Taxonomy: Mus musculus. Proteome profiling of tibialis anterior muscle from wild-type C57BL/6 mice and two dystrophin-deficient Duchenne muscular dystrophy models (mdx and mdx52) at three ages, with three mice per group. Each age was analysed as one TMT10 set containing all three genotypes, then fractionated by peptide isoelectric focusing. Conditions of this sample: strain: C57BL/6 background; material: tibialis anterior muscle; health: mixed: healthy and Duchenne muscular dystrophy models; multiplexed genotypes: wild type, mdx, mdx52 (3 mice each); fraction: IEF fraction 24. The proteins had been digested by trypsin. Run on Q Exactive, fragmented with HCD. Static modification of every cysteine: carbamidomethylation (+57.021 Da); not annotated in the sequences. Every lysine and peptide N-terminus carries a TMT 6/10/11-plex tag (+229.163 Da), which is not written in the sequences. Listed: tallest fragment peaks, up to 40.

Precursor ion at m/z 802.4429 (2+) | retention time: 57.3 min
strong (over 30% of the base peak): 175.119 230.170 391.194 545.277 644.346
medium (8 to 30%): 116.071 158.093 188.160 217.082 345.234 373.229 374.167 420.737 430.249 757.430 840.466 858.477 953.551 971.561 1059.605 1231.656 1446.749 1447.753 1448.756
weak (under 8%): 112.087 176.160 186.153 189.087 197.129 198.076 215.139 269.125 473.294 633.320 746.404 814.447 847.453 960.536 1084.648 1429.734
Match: E(+14.02)GDVLTLLESER
Posterior probability: 90%
Modifications: methylation on E1 | Precursor mass error: +2.8 ppm | Share of listed intensity explained: 82% | Bonds covered: 10 of 11 | Protein: Small ribosomal subunit protein eS28 (Rps28, P62858) | Order not fixed by the main ion series: S10-E11
What each peak is: b3 (545.277), cleaved tag (230.170), y1 (175.119), y3 (391.194), b4 (644.346), b6-H2O (840.466), y9 (1059.605), b6 (858.477), b5 (757.430), a1 (345.234), b1 (373.229), y1-NH3 (158.093), b7 (971.561), b2 (430.249), b7-H2O (953.551), y11 (1231.656), int(ES) (217.082), y3-NH3 (374.167), int(LT) (215.139), Imm-R-NH3 (112.087), int(ES-CO) (189.087), y8 (960.536), y7 (847.453), b8 (1084.648), y6 (746.404), y5 (633.320), int(LT-H2O) (197.129)